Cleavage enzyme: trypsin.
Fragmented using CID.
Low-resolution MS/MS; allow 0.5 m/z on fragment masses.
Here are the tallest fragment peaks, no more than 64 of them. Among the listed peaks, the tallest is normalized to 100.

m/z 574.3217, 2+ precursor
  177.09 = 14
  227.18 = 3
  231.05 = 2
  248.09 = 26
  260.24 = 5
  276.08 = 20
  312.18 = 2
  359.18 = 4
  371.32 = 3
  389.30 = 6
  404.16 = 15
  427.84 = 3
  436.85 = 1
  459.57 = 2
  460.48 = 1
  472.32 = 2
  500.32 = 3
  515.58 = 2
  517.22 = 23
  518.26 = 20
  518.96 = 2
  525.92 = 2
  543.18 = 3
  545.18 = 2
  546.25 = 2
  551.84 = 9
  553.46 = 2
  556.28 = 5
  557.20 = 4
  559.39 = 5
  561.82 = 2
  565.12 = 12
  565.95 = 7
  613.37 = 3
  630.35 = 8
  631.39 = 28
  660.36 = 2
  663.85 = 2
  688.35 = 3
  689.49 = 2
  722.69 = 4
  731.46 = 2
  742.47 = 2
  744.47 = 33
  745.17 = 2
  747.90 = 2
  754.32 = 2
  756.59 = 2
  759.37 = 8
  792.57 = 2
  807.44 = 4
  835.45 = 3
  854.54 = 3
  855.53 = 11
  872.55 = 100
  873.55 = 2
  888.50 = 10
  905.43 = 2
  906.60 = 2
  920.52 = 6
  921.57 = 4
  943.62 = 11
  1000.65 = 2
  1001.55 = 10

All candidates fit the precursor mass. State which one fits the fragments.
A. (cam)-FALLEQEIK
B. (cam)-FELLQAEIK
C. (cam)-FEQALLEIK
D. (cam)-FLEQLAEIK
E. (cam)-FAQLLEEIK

Which one? E, (cam)-FAQLLEEIK.

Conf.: very likely, 90%
Fragment ions:
177.09 → a1
248.09 → a2
260.24 → y2
276.08 → b2
371.32 → y3-H2O
389.30 → y3
404.16 → b3
472.32 → y8++
517.22 → b4
518.26 → y4
565.12 → p-H2O++
630.35 → b5
631.39 → y5
742.47 → b6-NH3
744.47 → y6
759.37 → b6
854.54 → y7-H2O
855.53 → y7-NH3
872.55 → y7
873.55 → y7 M+1
888.50 → b7
943.62 → y8
1001.55 → b8